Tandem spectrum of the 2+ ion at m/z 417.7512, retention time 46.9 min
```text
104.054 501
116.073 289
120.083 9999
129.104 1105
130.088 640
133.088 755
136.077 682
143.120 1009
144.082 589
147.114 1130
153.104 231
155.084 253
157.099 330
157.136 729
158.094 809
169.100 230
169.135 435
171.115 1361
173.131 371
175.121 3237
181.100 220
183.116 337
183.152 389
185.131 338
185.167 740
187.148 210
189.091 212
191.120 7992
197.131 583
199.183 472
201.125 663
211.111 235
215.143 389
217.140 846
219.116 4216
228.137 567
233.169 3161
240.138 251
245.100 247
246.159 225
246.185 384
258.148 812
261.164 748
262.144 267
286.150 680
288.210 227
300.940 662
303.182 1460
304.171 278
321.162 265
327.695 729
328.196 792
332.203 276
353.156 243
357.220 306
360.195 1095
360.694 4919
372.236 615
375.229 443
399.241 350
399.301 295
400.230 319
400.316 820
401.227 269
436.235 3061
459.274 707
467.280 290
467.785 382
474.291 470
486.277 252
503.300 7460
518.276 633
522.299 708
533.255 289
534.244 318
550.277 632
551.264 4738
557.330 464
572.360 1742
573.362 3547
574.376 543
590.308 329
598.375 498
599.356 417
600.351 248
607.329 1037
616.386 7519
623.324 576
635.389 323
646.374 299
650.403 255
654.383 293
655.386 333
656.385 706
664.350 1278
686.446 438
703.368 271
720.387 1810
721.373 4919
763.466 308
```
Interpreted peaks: 120.08 imm. F, 158.09 y1-NH3, 175.12 y1, 191.12 a2, 219.12 b2, 332.20 b3, 486.28 y4-NH3, 503.30 y4, 598.38 y5-H2O, 599.36 y5-NH3, 616.39 y5
Candidate: AFIQTVR (leaning, 80%)

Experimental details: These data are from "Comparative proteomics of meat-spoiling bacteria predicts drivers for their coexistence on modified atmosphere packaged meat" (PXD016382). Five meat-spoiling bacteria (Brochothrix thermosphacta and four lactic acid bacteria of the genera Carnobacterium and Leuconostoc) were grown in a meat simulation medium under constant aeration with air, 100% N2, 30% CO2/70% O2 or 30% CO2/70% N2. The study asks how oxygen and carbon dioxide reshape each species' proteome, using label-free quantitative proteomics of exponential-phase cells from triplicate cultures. The sample: material: bacterial cells; medium: meat simulation medium; time: exponential growth phase. The protease used was trypsin. Instrument: Q Exactive HF-X; fragmentation: HCD.